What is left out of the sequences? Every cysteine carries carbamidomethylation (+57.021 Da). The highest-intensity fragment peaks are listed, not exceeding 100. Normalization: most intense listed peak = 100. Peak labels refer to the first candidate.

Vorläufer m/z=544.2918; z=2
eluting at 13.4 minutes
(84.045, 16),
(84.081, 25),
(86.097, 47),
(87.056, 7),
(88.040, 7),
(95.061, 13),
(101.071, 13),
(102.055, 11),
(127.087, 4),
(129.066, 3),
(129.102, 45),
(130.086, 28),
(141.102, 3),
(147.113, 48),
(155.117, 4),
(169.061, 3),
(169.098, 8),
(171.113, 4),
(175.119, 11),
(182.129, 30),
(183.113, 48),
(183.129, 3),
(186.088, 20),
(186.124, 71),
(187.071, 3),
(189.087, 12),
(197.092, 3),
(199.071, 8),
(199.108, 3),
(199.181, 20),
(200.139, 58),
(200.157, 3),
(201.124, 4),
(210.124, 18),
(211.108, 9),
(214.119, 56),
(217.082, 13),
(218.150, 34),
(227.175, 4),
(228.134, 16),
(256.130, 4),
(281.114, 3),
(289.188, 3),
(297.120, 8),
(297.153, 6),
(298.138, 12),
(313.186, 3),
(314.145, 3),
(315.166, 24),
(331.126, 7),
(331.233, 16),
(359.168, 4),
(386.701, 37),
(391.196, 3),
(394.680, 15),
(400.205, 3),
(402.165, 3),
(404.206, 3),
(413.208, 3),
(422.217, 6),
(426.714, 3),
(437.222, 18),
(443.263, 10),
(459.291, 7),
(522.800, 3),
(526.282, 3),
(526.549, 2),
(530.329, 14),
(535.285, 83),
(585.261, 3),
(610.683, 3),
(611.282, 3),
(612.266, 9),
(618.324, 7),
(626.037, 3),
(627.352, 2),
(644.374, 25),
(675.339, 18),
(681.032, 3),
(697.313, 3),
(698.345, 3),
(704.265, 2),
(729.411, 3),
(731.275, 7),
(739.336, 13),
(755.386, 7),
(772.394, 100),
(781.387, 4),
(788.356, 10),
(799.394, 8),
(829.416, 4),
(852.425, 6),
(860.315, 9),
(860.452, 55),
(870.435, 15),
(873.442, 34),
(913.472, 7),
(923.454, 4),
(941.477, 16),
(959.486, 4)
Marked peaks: immonium E-H2O 84.045, immonium K-NH3 84.081, immonium L/I 86.097, immonium N 87.056, a1 101.071, immonium E 102.055, y1-H2O 129.102, y1-NH3 130.086, y1 147.113, internal NA 186.088, internal SE-CO 189.087, internal SE-H2O 199.071, a2 200.139, y2-NH3 201.124, b2-H2O 210.124, b2-NH3 211.108, internal SE 217.082, y2 218.150, b2 228.134, b3-H2O 297.153, b3-NH3 298.138, internal AQL 313.186, internal NAQ 314.145, b3 315.166, internal SEN 331.126, y3 331.233, internal SENA 402.165, y8-NH3++ 422.217, y4 459.291, y5 530.329, parent-H2O++ 535.285, b6-H2O 611.282, b6-NH3 612.266, y6-NH3 627.352, y6 644.374, b7-H2O 739.336, b8-H2O 852.425, y8 860.452, b8 870.435, a9 913.472, b9-H2O 923.454, b9 941.477
ID: QVSENAQLAK
Probability correct: 99%
Modified residues: none | Elemental formula: C45H78N14O17 | Calculated mass: 1086.5669 Da | Precursor error: +1.9 ppm | Share of listed intensity explained: 54% | Bond coverage: 8 of 9 | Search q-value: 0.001 | From protein: Apolipophorin (NEZAVI_LOCUS2652, A0A9P0E3J0) | Position in protein: 2037-2046 | Order not fixed by the main ion series: Q1-V2

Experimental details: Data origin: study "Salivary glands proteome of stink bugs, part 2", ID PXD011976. Sample source (organism): Nezara viridula. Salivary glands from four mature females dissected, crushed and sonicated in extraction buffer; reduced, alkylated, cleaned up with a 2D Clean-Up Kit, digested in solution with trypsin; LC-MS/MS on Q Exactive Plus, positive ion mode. Recorded for this sample: material: salivary glands; sex and stage: mature female; extract: soluble protein extract, trypsin digest. Proteolysis was carried out with trypsin. Which instrument? Q Exactive Plus.